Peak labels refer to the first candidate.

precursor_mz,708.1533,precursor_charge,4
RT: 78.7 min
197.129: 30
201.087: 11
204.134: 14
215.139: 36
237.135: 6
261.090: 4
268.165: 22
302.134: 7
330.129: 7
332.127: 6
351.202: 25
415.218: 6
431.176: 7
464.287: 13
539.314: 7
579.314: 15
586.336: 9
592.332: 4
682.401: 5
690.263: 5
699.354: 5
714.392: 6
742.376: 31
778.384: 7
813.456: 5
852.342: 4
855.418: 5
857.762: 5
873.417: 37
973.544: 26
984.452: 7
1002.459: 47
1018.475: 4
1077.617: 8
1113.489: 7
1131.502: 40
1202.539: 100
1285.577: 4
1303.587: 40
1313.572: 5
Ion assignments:
y(10)	1077.617
y(10)++	539.314
y(6)	682.401
b(10)++	592.332
Possible identities:
1. KLRELDLSNNLLETLPANLGLSHLR (prob. 60%)
2. anything else (prob. 40%)
Probably co-isolated: ITAEEMYDIFGK, 2+, precursor 708.84. Ions: y(2) 204.134, b(2) 215.139, y(3) 351.202, b(4) 415.218, y(4) 464.287, y(5) 579.314, y(6) 742.376, y(7) 873.417, y(8) 1002.459, y(9) 1131.502, y(10) 1202.539, y(11) 1303.587

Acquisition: The sample comes from Mus musculus. Digestion of the proteins employed trypsin. Mass spectrometer: Q Exactive HF-X. Fragmentation method: HCD.